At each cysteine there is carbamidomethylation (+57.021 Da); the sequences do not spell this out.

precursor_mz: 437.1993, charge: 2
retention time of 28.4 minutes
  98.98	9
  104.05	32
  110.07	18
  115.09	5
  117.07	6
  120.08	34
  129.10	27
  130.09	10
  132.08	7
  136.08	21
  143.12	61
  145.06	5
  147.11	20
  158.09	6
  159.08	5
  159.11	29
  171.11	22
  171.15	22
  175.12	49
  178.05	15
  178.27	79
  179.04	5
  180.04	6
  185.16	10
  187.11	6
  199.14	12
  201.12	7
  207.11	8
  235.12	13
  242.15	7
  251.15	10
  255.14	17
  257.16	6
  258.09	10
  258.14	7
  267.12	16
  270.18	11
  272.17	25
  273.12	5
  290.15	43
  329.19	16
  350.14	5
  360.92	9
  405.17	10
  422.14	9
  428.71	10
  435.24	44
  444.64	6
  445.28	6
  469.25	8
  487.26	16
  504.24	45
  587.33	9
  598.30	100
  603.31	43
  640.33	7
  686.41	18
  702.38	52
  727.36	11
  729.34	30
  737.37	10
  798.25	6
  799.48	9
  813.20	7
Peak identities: 175.12 y1 +R; 272.17 y2 +P; 435.24 y3 +Y; 598.30 y4 +Y; 729.34 y5 +M; 145.06 b2 +GS; 158.09 y1-NH3; 255.14 y2-NH3; 258.09 b3-H2O; 117.07 a2; 104.05 immonium M; 136.08 immonium Y
Peptide call: GSMYYPR
Confidence in the match: 99%
Mods: none; Calculated mass: 872.3851 Da; Mass error: -1.2 ppm; Share of listed intensity explained: 29%; Cleavages seen: 5 of 6; From protein: Ganglioside-induced differentiation-associated protein 1 (GDAP1, A0A096NRK0); Precursor neutral mass: 872.384 Da; Stretches of unproven order: G1-S2

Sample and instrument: Experimental condition: organism: Papio (baboon). Peptides were produced with trypsin as the protease. These are HCD spectra acquired on Orbitrap Fusion Lumos.